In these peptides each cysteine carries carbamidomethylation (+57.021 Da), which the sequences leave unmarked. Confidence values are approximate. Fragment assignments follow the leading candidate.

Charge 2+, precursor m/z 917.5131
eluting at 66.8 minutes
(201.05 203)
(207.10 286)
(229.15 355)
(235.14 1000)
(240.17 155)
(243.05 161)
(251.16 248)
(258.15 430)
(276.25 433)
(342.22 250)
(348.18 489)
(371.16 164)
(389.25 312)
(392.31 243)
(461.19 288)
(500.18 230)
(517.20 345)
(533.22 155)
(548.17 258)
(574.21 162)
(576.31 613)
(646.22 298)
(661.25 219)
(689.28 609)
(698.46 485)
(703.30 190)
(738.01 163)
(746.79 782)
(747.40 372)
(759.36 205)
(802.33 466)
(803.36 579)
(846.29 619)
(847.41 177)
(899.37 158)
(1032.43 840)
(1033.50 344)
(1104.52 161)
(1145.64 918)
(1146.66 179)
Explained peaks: [(276.25, "y2 +EK"), (389.25, "y3 +I"), (517.20, "y4 +Q"), (646.22, "y5 +E"), (759.36, "y6 +L"), (846.29, "y7 +S"), (1032.43, "y8 +W"), (1145.64, "y9 +L"), (698.46, "y11^2 +HL"), (746.79, "y12^2 +P"), (803.36, "y13^2 +L"), (229.15, "b2 +ID"), (342.22, "b3 +L"), (576.31, "b5 +PH"), (689.28, "b6 +L"), (802.33, "b7 +L"), (371.16, "y3-18"), (500.18, "y4-17"), (738.01, "y12-18^2"), (201.05, "a2"), (548.17, "a5"), (661.25, "a6"), (847.41, "y7+i"), (1033.50, "y8+i"), (1146.66, "y9+i")]
Potential peptides: {"IDLPHLLWSLEQIEK": "99%"}
Modified residues: none; Elemental formula: C86H136N20O24; Matched intensity: 69%; Backbone bonds with an ion: 12 of 14; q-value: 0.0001; Species: Bacillus subtilis; Precursor neutral mass: 1833.012 Da

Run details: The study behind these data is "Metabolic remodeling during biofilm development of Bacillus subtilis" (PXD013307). The sample was sourced from Bacillus subtilis subsp. subtilis NCIB 3610 = ATCC 6051 = DSM 10. The sample: strain: NCIB 3610; material: pellicle biofilm cells; time: 32 h. Digest: trypsin. Fragmentation was done with HCD. The fragment scans are low resolution (about ±0.5 m/z).